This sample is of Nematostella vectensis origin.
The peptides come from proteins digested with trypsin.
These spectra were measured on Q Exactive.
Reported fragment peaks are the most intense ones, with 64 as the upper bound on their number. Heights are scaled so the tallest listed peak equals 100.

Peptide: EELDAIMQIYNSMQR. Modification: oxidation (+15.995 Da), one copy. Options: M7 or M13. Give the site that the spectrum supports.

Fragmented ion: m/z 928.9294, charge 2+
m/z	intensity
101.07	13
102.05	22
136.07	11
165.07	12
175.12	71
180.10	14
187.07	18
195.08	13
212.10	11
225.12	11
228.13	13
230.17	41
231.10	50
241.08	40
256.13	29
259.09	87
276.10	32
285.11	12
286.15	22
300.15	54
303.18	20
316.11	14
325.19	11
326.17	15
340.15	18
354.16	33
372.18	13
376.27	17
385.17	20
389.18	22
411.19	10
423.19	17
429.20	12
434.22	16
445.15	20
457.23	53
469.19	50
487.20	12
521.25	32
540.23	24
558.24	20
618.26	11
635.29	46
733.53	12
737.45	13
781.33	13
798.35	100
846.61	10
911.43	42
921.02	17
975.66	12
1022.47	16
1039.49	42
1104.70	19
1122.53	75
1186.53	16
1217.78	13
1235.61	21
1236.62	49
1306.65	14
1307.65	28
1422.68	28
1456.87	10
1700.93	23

M7 accounts for y5 at 635.29, y6 at 798.35 and y7 at 911.43, which M13 cannot do. The modification is placed on M7, which gives EELDAIM(ox)QIYNSMQR.

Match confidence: 99%
Peak labels:
y6: 798.35
b2: 259.09
y9-CH4SO: 1122.53
y1: 175.12
int(LDA): 300.15
a2: 231.10
b4-H2O: 469.19
y5: 635.29
y7: 911.43
y8: 1039.49
b2-H2O: 241.08
b3-H2O: 354.16
int(M(ox)Q): 276.10
y4: 521.25
b5-H2O: 540.23
int(IM(ox)Q): 389.18
a1: 102.05
y2-NH3: 286.15
y10-CH4SO: 1235.61
b5: 558.24
y2: 303.18
int(DA): 187.07
y8-NH3: 1022.47
y3: 434.22
y9: 1186.53
y11-CH4SO: 1306.65
y6-NH3: 781.33
imm. Q: 101.07
b3: 372.18
int(ELDA): 429.20
b4: 487.20
y5-NH3: 618.26
imm. Y: 136.07